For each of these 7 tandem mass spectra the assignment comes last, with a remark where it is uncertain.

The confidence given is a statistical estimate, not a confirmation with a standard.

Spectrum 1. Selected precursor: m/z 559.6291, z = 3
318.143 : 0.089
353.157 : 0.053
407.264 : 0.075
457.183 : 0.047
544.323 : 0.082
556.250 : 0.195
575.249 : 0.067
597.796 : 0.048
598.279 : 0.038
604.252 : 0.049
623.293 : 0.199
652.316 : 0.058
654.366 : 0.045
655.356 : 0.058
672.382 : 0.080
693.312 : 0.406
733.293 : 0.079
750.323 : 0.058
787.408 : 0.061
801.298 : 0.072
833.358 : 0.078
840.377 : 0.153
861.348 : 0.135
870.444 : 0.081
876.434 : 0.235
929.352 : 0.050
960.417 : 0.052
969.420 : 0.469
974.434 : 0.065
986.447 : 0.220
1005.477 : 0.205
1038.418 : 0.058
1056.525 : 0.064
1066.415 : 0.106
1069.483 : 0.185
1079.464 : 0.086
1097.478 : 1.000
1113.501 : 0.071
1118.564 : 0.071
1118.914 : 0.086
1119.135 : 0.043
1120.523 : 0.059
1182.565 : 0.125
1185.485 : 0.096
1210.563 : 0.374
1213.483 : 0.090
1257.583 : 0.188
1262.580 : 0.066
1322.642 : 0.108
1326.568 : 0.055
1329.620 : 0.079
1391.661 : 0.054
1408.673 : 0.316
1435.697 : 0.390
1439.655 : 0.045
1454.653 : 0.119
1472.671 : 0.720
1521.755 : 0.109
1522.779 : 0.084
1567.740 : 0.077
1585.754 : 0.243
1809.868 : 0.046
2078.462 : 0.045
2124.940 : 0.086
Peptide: LKPGYLEAT[Dehydrated]VDWFR
P(correct): 35%
Annotated peaks: y4 (623.293), y7 (876.434), y8 (1005.477), y9 (1118.564), y12 (1435.697)

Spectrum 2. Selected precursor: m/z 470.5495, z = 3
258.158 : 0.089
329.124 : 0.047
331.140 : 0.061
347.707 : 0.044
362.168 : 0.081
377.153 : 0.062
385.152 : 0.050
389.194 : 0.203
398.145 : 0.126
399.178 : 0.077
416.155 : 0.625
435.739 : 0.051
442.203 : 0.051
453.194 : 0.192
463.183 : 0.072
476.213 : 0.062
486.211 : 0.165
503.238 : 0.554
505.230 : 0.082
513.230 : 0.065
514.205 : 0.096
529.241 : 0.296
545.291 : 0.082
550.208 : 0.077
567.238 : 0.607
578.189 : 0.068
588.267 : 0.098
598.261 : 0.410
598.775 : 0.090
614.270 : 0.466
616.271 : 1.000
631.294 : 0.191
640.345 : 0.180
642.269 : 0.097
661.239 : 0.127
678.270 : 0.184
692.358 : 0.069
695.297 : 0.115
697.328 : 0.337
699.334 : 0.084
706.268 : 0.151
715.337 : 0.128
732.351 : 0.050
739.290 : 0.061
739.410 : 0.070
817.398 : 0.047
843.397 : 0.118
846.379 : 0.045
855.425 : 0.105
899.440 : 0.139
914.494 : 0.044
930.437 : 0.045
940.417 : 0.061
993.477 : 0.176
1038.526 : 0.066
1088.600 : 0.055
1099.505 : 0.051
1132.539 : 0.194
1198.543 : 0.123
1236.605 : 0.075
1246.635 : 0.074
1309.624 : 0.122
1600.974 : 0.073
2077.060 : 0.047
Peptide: DYHISVQNMM[Oxidation]R
P(correct): 60%
Alternatives: DYHISVQNM[Oxidation]MR (35%)
The site of the modification is ambiguous.
Protein match: ATP synthase peripheral stalk subunit b, mitochondrial (Atp5pb, Q9CQQ7)
Position in protein: 198-208
Annotated peaks (best match): y3 (453.194), y4 (567.238), y5 (695.297), b3 (416.155), b4 (529.241), b5 (616.271), b6 (715.337), b7 (843.397), y3-CH4SO (389.194), y4-CH4SO (503.238), y4-NH3 (550.208), y5-CH4SO (631.294), y5-NH3 (678.270), y7-CH4SO (817.398), b3-H2O (398.145), b5-H2O (598.261), b6-H2O (697.328), b8-NH3 (940.417)

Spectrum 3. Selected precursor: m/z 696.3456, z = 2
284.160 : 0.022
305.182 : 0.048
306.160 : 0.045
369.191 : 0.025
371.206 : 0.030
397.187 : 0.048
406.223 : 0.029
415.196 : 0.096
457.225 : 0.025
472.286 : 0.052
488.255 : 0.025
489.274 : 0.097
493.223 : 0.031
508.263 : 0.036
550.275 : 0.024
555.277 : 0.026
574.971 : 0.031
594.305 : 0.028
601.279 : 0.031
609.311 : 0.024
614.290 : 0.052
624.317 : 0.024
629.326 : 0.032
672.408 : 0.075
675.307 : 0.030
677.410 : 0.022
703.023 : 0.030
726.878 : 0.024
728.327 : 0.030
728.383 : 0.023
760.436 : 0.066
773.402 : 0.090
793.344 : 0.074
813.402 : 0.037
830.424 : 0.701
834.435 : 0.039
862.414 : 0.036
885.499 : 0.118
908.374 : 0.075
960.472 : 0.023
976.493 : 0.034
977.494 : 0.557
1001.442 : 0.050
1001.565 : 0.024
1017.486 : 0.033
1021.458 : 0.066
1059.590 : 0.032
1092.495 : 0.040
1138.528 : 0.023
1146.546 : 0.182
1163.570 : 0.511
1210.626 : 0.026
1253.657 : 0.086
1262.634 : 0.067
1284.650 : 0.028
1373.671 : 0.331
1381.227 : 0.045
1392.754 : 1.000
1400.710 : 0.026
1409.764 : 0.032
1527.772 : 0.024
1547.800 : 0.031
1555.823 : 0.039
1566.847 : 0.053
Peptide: EVWFGFHQSVR
P(correct): 99%
Error: -1.1 ppm
Stretches of unproven order: F6-H7, Q8-R11
Annotated peaks: y4 (489.274), y6 (773.402), y7 (830.424), y8 (977.494), y9 (1163.570), y10 (1262.634), b3 (415.196), y5-NH3 (609.311), y7-NH3 (813.402), y8-NH3 (960.472), y9-NH3 (1146.546), b3-H2O (397.187), b5-H2O (601.279)

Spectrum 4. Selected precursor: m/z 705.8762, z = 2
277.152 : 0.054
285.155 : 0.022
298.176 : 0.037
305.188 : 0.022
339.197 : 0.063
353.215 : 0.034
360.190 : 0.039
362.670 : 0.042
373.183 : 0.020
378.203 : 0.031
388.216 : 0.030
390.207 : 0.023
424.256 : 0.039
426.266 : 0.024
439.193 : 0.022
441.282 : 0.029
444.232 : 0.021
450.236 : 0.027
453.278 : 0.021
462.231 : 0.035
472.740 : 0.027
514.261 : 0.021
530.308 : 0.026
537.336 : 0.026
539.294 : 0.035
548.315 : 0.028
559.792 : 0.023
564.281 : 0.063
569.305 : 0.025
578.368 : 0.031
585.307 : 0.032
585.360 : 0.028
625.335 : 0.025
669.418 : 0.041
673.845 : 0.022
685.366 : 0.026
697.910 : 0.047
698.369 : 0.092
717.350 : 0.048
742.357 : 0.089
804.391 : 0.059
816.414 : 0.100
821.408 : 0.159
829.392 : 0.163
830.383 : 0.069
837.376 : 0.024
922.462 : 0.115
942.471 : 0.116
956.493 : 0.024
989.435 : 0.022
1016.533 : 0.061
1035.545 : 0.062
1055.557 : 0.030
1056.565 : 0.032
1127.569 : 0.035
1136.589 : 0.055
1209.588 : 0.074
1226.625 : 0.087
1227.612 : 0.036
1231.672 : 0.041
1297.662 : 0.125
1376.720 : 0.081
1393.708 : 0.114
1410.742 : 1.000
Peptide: LAGNLLSHNTQSR
P(correct): 99%
Error: +0.2 ppm
Protein match: DNA polymerase delta subunit 2 (Pold2, O35654)
Position in protein: 243-255
Stretches of unproven order: H8-T10, Q11-R13
Annotated peaks: y3 (390.207), y6 (742.357), y7 (829.392), y8 (942.471), y9 (1055.557), y10^2+ (585.307), y11 (1226.625), y12 (1297.662), y3-NH3 (373.183), y11-NH3 (1209.588), p (1410.742), y9 M+1 (1056.565)

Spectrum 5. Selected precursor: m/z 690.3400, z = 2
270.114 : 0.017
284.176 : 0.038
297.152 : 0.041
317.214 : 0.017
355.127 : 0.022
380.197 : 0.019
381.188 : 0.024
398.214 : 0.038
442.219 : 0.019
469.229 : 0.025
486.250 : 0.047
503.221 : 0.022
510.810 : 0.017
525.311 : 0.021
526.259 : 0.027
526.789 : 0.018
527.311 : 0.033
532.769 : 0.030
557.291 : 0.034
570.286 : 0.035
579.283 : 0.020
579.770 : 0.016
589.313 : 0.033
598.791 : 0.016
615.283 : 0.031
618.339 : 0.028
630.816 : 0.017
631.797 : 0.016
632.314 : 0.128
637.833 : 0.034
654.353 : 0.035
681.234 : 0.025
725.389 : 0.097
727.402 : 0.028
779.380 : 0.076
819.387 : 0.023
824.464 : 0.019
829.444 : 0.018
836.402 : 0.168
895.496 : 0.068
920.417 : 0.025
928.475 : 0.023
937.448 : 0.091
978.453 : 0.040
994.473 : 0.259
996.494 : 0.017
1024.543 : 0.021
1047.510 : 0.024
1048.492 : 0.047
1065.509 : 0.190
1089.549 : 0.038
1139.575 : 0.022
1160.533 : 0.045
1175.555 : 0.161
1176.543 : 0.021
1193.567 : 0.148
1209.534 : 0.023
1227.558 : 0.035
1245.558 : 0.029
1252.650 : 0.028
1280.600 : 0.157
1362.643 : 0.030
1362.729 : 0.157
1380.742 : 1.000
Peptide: VSQAGTGFSFNHK
P(correct): 99%
Error: +1.8 ppm
Stretches of unproven order: S9-F10, N11-K13
Annotated peaks: y3 (398.214), y5 (632.314), y6 (779.380), y7 (836.402), y8 (937.448), y8^2+ (469.229), y9 (994.473), y10 (1065.509), y11 (1193.567), y12 (1280.600), y3-NH3 (381.188), y5-NH3 (615.283), y8-NH3 (920.417), y10-NH3 (1048.492), y11-H2O (1175.555), y11-NH3 (1176.543), y12-H2O^2+ (631.797), b3-H2O (297.152), b6-H2O (526.259)

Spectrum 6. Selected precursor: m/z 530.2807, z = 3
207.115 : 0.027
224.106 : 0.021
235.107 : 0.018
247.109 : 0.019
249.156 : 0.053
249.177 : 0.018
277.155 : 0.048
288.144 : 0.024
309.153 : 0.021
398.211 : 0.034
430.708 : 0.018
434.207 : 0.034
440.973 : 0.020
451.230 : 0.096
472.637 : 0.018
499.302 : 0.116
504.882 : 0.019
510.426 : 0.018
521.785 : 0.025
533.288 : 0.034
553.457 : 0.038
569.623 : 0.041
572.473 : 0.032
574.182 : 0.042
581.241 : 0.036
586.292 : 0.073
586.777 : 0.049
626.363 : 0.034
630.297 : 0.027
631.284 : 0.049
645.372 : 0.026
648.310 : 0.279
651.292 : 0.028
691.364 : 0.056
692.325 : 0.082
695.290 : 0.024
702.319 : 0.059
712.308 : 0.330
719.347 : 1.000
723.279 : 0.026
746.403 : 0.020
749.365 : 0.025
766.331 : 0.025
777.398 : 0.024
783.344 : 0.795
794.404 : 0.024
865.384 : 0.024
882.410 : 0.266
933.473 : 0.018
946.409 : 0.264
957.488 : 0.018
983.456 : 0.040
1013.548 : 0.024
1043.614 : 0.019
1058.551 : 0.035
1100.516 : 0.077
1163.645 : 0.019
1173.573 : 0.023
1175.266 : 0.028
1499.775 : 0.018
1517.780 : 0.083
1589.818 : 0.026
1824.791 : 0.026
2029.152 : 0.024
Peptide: AHFRPGQYVDVTAK
P(correct): 35%
Annotated peaks: y5 (533.288), y7^2+ (398.211), y13 (1517.780), b7 (794.404), b8 (957.488), b10^2+ (586.292), y13-H2O (1499.775)

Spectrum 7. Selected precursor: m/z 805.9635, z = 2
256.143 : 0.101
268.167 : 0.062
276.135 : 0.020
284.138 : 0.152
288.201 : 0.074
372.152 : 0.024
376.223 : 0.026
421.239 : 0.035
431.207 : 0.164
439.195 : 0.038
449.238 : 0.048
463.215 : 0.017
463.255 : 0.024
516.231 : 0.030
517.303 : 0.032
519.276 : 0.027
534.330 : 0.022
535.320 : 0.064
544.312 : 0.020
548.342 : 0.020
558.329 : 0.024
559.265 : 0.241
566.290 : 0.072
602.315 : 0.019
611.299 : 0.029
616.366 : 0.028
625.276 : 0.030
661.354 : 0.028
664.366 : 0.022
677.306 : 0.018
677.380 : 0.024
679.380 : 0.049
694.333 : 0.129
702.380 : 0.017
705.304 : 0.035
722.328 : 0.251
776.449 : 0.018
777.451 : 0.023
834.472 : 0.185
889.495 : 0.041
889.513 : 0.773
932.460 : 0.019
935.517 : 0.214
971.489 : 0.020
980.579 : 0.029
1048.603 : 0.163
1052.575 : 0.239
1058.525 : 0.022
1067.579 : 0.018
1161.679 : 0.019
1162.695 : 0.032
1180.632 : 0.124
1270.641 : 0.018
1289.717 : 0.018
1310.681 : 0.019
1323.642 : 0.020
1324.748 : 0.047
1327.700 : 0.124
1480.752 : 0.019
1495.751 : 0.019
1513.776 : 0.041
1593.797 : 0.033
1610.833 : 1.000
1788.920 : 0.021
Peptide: VSVYLLTGLELFQK as its M+1 isotope
P(correct): 99%
Protein match: Ubiquitin carboxyl-terminal hydrolase 28 (Usp28, Q5I043)
Position in protein: 872-885
Stretches of unproven order: V1-V3, L11-K14
Annotated peaks: y4 (535.320), y5 (664.366), y6 (777.451), y7 (834.472), y8 (935.517), y9 (1048.603), y10 (1161.679), y11 (1324.748), b4 (449.238), b7 (776.449), b3-H2O (268.167), b5-H2O (544.312)

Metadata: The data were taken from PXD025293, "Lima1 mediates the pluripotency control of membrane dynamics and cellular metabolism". Biological source: Mus musculus. Proximity-biotinylated lysates (1 mg) digested with LysC/trypsin; biotinylated peptides enriched with anti-biotin antibody beads; C18 Stage tips; nanoElute C18 90 min gradient; timsTOF Pro positive mode PASEF. The sample was digested using trypsin. Instrument | timsTOF Pro. The peak lists were processed by MaxQuant, which moves fragments of known charge to their 1+ m/z.